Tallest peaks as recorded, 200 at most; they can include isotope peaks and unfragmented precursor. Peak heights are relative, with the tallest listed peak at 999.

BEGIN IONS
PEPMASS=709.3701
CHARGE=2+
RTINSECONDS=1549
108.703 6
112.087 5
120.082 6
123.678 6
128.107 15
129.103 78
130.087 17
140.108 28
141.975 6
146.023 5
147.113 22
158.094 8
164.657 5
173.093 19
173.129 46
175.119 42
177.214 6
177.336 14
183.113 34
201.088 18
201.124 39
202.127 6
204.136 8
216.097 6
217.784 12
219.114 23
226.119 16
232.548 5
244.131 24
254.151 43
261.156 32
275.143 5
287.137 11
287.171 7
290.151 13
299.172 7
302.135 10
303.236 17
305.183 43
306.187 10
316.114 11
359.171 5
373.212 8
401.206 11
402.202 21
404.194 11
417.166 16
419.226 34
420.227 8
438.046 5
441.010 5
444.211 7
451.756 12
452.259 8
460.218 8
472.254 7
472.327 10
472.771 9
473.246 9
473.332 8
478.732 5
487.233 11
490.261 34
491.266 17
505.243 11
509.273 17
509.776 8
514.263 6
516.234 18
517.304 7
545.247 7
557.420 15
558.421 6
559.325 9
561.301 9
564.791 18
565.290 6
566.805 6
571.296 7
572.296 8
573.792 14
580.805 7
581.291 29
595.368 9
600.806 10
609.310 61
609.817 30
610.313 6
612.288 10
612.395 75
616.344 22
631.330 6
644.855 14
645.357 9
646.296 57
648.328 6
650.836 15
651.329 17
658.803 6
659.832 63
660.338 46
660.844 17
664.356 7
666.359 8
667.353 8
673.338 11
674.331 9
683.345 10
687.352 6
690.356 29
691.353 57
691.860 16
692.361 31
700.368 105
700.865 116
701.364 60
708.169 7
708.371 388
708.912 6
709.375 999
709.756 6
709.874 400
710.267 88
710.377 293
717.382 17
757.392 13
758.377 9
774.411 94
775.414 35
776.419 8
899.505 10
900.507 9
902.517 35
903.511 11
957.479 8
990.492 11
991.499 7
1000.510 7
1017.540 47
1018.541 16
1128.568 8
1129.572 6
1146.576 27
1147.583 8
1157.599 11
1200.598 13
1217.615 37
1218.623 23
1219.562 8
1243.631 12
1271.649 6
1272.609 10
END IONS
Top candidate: VTAEDKGTGNK(+56.03)NK (confidence 90%)
Mods: propionylation on K11
Chemical formula: C58H100N18O23
Calculated monoisotopic mass: 1416.7209 Da
Precursor error: +3.4 ppm
Backbone bonds with an ion: 12 of 12
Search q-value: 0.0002
Organism: Homo sapiens
Precursor neutral mass: 1416.726 Da
Annotation: 129.103: y1-18; 130.087: y1-17; 147.113: y1; 173.093: int. TA; 173.129: a2; 183.113: b2-18; 201.088: int. AE; 201.124: b2; 202.127: b2+i; 216.097: int. GTG; 244.131: y2-17; 254.151: b3-18; 261.156: y2; 287.171: int. KGT; 299.172: int. NK(+56.03); 302.135: int. TAE; 316.114: int. AED; 373.212: a4; 401.206: b4; 402.202: int. DKGT; 417.166: int. TAED; 444.211: int. AEDK; 451.756: y8^2; 452.259: y8^2+i; 487.233: b10^2; 509.273: y9^2; 509.776: y9^2+i; 516.234: b5; 559.325: y4; 564.791: y10-18^2; 565.290: y10-18^2+i; 573.792: y10^2; 600.806: y11-17^2; 609.310: y11^2; 609.817: y11^2+i; 616.344: y5; 650.836: y12-18^2; 651.329: y12-17^2; 659.832: y12^2; 660.338: y12^2+i; 660.844: y12^2+2i; 683.345: b7-18; 700.368: parent-18^2; 700.865: parent-17^2; 701.364: parent-17^2+i; 709.375: parent^2; 709.874: parent^2+i; 710.377: parent^2+2i; 717.382: y6; 757.392: y7-17; 774.411: y7; 775.414: y7+i; 776.419: y7+2i; 902.517: y8; 1000.510: y9-17; 1017.540: y9; 1018.541: y9+i; 1128.568: y10-18; 1129.572: y10-18+i; 1146.576: y10; 1147.583: y10+i; 1157.599: b11; 1200.598: y11-17; 1217.615: y11; 1218.623: y11+i

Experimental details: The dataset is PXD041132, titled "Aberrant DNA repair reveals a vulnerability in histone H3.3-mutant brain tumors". Sample: Homo sapiens. Sample details: strain: U2OS; material: cells (histone gel bands from total extract). Proteins were proteolysed with trypsin. Fragmentation by HCD; spectra measured on Q Exactive HF.